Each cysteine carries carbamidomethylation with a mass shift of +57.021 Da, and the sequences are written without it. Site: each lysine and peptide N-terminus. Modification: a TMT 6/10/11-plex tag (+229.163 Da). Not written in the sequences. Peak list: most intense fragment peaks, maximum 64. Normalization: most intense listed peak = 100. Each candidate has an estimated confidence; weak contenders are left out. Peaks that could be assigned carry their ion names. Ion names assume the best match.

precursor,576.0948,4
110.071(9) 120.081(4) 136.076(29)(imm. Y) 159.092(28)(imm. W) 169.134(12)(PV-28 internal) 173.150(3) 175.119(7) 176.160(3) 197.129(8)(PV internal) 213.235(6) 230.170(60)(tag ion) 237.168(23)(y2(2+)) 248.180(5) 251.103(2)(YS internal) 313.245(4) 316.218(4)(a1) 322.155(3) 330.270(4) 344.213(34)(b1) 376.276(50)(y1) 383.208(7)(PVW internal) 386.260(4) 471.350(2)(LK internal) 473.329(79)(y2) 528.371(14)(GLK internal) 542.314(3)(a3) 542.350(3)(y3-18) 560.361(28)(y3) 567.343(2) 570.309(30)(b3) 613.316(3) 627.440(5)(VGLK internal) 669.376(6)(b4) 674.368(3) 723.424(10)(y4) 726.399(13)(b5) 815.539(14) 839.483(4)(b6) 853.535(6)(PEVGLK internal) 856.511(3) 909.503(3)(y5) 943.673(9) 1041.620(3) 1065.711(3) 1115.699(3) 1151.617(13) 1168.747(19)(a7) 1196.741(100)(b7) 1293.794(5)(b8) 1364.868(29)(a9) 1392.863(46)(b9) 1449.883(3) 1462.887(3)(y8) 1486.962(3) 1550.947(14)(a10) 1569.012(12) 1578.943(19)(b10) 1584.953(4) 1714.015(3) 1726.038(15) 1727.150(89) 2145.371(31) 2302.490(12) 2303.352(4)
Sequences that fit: {"NPEVGLKPVWYSPK": "99%"}
Molecular formula: C101[13C]12H176N21[15N]3O26; Calculated monoisotopic mass: 2300.3501 Da; Precursor mass error: -0.0 ppm; Share of listed intensity explained: 71%; Bond coverage: 12 of 13; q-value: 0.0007; Protein match: Bifunctional glutamate/proline--tRNA ligase (EPRS1, P07814); Position in protein: 536-549; Protein's organism: Homo sapiens; Order not shown by the fragments: P2-E3

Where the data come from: This one is from Homo sapiens. Sample conditions: material: esophageal biopsy; multiplexed: Barrett's esophagus, paired adjacent normal and non-Barrett's control biopsies. Proteolysis: trypsin. The instrument in this experiment was Q Exactive HF-X. The software merged each recognised isotope cluster into one peak at charge 1.